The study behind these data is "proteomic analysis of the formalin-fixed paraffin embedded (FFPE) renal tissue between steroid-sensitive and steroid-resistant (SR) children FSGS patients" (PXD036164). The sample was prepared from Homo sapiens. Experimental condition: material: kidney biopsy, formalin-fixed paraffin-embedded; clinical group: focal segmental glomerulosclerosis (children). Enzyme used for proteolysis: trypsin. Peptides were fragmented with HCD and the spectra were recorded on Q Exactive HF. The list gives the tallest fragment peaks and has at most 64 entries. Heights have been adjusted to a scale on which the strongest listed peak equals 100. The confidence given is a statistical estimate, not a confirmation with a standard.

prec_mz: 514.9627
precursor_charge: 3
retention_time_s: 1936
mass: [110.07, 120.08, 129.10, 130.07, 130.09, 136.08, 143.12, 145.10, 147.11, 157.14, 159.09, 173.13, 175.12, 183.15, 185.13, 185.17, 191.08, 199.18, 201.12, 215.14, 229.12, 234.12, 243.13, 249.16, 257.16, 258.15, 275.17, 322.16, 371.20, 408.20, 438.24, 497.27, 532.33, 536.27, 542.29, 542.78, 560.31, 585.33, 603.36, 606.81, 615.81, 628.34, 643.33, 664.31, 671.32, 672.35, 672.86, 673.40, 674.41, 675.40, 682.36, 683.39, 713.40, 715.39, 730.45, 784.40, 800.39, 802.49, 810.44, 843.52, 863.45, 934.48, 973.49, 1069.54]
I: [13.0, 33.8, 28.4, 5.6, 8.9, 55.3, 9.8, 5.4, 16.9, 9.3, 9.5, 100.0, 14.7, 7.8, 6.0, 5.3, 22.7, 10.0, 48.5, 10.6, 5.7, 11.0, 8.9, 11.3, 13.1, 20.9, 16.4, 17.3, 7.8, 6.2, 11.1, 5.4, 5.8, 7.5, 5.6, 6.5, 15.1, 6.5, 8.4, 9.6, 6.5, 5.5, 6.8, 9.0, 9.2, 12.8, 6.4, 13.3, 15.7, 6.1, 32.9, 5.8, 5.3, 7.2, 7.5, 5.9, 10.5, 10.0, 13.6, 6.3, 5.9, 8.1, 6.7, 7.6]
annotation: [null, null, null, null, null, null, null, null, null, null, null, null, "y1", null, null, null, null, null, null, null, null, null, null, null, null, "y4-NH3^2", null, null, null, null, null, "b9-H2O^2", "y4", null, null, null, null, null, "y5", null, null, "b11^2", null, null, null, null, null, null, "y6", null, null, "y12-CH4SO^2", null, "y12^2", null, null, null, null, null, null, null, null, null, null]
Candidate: INRPM(ox)LQAALMLR
Conf.: 90%
PTMs: oxidation on M5
Theoretical neutral mass: 1541.8534 Da
Matched intensity: 11%
Backbone bonds with an ion: 6 of 12
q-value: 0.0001
Protein: Bifunctional epoxide hydrolase 2 (EPHX2, P34913)